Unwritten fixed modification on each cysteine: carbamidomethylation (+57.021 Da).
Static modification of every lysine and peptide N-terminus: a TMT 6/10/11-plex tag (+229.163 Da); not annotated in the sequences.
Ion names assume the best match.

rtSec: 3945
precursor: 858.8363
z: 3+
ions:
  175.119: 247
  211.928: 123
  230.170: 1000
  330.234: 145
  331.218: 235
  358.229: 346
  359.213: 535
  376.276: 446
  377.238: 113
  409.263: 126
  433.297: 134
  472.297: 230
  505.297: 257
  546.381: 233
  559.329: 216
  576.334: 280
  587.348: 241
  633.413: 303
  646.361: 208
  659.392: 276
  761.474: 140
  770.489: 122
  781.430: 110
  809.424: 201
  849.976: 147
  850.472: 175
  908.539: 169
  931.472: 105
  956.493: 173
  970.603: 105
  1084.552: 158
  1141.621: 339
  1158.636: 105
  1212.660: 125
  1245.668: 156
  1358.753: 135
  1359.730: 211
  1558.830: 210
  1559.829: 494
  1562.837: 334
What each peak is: y1 175.119, y7 770.489, y9 970.603, b1 331.218, b3 2+ 409.263, b7 2+ 587.348, y7-NH3 2+ 377.238, tag ion 230.170
What it could be:
1. TKEIAGDGTTTATVLAQAIVR, good
Molecular formula: C106[13C]8H198N28[15N]2O36
Theoretical neutral mass: 2573.4794 Da
Mass error: +3.0 ppm
Bond coverage: 6 of 20
Protein: Chaperonin GroEL 2 (groEL2, Q5N3T6)
Protein's organism: Synechococcus sp.
Observed mass: 2573.487 Da
Residues whose order the peaks leave open: K2-E3, I4-D7, G8-A12, T13-V14, L15-V20

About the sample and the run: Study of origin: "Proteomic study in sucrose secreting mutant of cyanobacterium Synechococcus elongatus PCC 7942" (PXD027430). Species of origin: Synechococcus elongatus PCC 7942 = FACHB-805. Recorded for this sample: strain: PCC 7942. Cleavage enzyme: trypsin. MS used: Q Exactive HF.